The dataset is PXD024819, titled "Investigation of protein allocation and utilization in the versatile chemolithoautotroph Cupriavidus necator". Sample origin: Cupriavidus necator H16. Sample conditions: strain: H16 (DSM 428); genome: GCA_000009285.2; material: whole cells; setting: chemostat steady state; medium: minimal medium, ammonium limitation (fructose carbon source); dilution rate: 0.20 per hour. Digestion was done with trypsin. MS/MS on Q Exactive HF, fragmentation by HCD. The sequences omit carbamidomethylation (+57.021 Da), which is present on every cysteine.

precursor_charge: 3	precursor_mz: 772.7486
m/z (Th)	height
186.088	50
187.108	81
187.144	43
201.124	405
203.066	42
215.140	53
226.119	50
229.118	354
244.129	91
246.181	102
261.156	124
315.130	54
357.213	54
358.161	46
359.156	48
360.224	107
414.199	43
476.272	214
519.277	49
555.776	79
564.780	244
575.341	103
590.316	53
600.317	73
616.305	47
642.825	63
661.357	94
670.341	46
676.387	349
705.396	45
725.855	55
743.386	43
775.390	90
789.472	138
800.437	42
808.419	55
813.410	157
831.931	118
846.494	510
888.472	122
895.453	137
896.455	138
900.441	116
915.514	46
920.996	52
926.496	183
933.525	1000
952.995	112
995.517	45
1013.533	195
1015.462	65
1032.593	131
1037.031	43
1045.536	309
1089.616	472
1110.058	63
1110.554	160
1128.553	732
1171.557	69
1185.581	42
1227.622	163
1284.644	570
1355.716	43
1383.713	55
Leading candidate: LDEVREALSDVGVSGITVTEVK
Probability: 99%
Modifications: none
Molecular formula: C99H170N26O37
Calculated mass: 2315.2220 Da
Precursor error: +0.8 ppm
Intensity explained: 71%
Backbone bonds with an ion: 15 of 21
Protein's organism: Cupriavidus necator
Neutral mass: 2315.224 Da
Fragment annotation:
933.525  y9+
1128.553  b10+
1284.644  b12+
846.494  y8+
1089.616  y11+
201.124  a2+
229.118  b2+
676.387  y6+
564.780  b10++
476.272  y4+
1013.533  b9+
926.496  b8+
1227.622  b11+
813.410  b7+
789.472  y7+
1032.593  y10+
575.341  y5+
246.181  y2+
244.129  int. GVS
187.108  int. VS
555.776  b10-H2O++
642.825  b12++
1383.713  b13+
357.213  y3-H2O+
226.119  int. GVS-H2O
359.156  int. SDVG
358.161  b3+
915.514  y9-H2O+
995.517  b9-H2O+
1355.716  a13+
203.066  int. SD
Looks chimeric with: ITTINAAAGTGSFNVSFAAGDVTK (3+, m/z 771.73): b2+ 215.140, y5+ 519.277, y6+ 590.316, y8+ 808.419, y9+ 895.453